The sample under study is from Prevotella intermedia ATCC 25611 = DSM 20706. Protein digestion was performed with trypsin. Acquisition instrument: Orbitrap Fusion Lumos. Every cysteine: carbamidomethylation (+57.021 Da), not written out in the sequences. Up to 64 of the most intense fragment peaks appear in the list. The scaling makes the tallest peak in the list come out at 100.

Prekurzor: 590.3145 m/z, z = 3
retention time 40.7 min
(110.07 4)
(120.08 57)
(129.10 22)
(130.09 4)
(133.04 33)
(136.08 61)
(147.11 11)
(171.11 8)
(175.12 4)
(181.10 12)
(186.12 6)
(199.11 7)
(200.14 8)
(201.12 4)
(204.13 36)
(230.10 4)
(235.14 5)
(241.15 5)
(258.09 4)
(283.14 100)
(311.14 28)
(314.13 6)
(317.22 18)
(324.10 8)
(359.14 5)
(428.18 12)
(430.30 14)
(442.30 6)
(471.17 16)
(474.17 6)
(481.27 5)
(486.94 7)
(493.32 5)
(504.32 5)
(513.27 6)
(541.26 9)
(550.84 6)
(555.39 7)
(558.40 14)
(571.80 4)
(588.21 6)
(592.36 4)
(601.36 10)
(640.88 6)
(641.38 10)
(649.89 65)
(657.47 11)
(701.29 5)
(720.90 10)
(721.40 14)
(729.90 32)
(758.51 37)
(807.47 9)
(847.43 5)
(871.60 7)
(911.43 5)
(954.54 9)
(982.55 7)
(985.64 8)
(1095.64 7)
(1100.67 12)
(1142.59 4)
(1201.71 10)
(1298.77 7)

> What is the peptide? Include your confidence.
FYCPTDNITVKLIGK, confident, 99%

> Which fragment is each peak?
a2 (283.14), y12²⁺ (649.89), imm. Y (136.08), imm. F (120.08), y7 (758.51), y2 (204.13), imm. C(cam) (133.04), y13²⁺ (729.90), b2 (311.14), y1-H2O (129.10), y3 (317.22), b3 (471.17), y5 (558.40), y13-NH3²⁺ (721.40), y4 (430.30), y10 (1100.67), int(PTDN) (428.18), int(PT-H2O) (181.10), y1 (147.11), y6 (657.47), y12-NH3²⁺ (641.38), y13-H2O²⁺ (720.90), y11 (1201.71), y11²⁺ (601.36), int(PTDNI) (541.26), int(IG) (171.11), y9 (985.64), int(YC) (324.10), y13³⁺ (486.94), y8 (871.60), int(PT) (199.11), y12 (1298.77), y2-H2O (186.12), int(PTD) (314.13), int(CPTD) (474.17), y12-H2O²⁺ (640.88), y10²⁺ (550.84), int(ITVK) (442.30), y9²⁺ (493.32), int(CPT) (359.14), y11-H2O²⁺ (592.36), int(TV) (201.12), int(CP-CO) (230.10), int(CP) (258.09), y1-NH3 (130.09)